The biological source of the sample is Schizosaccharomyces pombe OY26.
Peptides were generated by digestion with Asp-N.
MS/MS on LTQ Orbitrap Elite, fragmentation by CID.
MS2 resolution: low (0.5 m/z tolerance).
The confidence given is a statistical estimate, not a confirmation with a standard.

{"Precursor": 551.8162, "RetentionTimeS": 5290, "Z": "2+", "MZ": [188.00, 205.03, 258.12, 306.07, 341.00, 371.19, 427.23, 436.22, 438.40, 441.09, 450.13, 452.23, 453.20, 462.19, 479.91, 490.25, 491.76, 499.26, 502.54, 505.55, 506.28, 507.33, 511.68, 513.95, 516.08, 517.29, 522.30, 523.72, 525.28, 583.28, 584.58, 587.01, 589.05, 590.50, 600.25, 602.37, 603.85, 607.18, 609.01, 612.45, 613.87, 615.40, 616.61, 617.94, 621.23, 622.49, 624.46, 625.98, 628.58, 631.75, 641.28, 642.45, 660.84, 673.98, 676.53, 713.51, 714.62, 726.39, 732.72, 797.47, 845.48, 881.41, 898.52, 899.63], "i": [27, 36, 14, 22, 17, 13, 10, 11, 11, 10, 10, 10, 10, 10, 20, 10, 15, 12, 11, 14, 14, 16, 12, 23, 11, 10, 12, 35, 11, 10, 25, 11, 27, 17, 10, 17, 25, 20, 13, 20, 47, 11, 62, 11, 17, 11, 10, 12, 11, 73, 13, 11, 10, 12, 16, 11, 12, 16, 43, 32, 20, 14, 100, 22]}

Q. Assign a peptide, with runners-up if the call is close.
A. SGLLKLNATW (prob. 0.99)

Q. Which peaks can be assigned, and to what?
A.
mz,ion
205.03,y1
258.12,b3
306.07,y2
371.19,b4
479.91,y8²⁺
499.26,b5
612.45,b6
726.39,b7
797.47,b8
845.48,y7
898.52,b9
899.63,b9 iso1